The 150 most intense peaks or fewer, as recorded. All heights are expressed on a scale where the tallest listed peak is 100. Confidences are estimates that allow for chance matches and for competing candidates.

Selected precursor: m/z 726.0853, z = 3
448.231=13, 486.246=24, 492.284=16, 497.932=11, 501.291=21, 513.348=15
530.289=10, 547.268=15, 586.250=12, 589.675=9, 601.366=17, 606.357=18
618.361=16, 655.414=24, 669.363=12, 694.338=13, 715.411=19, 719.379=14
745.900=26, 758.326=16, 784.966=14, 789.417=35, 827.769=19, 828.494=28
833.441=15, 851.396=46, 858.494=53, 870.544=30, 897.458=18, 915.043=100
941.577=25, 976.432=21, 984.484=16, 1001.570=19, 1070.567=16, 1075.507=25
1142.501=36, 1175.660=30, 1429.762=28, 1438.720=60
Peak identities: 1175.660: y10, 513.348: b5, 655.414: b7 +AA, 870.544: b9 +SK, 1001.570: b10 +M, 501.291: b10²⁺, 606.357: b12²⁺ +PI, 784.966: b15²⁺ +KTQ, 858.494: b16²⁺ +F, 915.043: b17²⁺ +I, 492.284: b10-H2O²⁺, 715.411: internal PIKTQF
Top hit: KAISIAASKMPIKTQFIISE 90%
Mods: none; Calculated monoisotopic mass: 2175.2337 Da; Cleavages seen: 8 of 19; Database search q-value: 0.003; Taxon: Arabidopsis thaliana; Precursor neutral mass: 2175.234 Da; Residues the ladder does not order: K1-I5, S8-K9, P11-I12, K13-Q15, I18-E20

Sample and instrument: The biological material was derived from Arabidopsis thaliana. Conditions of this sample: material: rosette leaf, StrepTactin affinity eluate. Proteins were digested with trypsin. What were the spectra measured on? Q Exactive.